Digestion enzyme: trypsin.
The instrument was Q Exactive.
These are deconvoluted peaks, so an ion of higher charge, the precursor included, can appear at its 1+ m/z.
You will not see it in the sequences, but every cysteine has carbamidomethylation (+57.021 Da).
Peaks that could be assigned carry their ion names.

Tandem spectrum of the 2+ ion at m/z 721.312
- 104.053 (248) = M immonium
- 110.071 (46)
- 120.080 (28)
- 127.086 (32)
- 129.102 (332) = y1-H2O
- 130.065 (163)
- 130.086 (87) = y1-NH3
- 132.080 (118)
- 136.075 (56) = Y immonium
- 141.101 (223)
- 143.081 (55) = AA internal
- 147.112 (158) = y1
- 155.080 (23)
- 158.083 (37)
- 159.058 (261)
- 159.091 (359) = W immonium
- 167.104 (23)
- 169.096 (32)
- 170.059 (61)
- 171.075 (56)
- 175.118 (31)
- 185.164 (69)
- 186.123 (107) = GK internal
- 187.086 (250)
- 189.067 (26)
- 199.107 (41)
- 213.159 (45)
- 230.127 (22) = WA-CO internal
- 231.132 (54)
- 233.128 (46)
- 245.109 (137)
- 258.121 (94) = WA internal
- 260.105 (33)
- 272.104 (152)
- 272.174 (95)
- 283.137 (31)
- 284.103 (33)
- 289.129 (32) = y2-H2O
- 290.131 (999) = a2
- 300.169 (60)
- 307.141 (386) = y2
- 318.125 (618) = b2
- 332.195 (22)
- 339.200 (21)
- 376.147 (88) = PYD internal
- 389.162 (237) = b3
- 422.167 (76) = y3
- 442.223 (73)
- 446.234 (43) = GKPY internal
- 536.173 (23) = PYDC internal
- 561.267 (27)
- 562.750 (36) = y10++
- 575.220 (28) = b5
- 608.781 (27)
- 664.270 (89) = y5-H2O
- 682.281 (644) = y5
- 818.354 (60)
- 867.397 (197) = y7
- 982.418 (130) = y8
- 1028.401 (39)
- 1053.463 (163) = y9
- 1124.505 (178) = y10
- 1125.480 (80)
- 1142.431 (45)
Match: MWAADGKPYDCK (confidence 0.99)
Modified residues: only the fixed ones
Elemental formula: C63H92N16O19S2
Calculated mass: 1440.6166 Da
Share of listed intensity explained: 68%
Cleavages seen: 8 of 11
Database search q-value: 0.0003
Neutral mass: 1440.609 Da